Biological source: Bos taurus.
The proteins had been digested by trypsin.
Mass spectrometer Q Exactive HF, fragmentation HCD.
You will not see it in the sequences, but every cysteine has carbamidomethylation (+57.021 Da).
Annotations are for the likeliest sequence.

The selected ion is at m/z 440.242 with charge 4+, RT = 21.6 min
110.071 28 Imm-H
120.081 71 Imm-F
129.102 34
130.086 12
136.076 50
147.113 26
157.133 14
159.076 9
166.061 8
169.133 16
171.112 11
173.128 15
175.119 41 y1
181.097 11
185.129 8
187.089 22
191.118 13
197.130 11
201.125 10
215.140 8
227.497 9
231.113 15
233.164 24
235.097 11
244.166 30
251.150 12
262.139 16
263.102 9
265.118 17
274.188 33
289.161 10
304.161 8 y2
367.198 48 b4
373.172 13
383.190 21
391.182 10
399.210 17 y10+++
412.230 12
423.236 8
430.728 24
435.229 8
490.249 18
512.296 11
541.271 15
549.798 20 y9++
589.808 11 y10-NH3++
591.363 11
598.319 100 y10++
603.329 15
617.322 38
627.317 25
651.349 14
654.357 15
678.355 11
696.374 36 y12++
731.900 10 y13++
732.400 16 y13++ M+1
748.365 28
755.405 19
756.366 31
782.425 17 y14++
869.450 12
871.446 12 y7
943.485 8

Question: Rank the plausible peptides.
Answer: PPTAPVPARPVSFHER - 99%

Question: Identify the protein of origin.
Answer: Plakophilin-3 (PKP3, Q08DQ0), residues 151 to 166.

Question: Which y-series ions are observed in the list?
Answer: y1, y2, y7, y9, y10, y12, y13 and y14.

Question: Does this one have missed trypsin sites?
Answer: Zero missed sites.